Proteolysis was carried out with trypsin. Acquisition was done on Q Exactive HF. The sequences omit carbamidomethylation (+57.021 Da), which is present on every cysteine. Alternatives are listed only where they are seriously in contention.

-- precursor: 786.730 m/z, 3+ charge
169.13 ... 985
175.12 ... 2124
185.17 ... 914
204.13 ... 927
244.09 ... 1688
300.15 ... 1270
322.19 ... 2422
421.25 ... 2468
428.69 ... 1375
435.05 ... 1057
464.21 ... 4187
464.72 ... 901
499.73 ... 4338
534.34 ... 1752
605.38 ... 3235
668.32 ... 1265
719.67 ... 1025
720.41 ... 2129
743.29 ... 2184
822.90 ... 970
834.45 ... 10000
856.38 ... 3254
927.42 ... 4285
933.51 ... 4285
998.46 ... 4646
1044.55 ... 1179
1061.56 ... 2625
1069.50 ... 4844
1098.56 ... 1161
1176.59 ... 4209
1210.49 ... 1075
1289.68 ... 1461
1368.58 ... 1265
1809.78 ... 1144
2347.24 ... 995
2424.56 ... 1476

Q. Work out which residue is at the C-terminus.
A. R, arginine.

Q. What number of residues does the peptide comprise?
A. The peptide is 21 residues long.

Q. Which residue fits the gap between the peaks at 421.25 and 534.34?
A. The residue matching the gap of 113.09 is leucine or isoleucine (L/I), residue mass 113.08.

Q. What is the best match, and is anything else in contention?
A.
1. M[Oxidation]ISHEELAAALDQVNDAIVFR (secure, 99%)

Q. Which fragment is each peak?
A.
175.12  y1
322.19  y2
421.25  y3
534.34  y4
605.38  y5
720.41  y6
834.45  y7
933.51  y8
1061.56  y9
1176.59  y10
1289.68  y11
743.29  b6
856.38  b7
428.69  b7^2
927.42  b8
464.21  b8^2
998.46  b9
499.73  b9^2
1069.50  b10
1044.55  y9-NH3
244.09  int(DQ)
300.15  int(ALD)

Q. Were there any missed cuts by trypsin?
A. Zero.

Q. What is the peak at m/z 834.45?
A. The peak at m/z 834.45 is the ion y7, which here means the last 7 residues (NDAIVFR), charge 1+.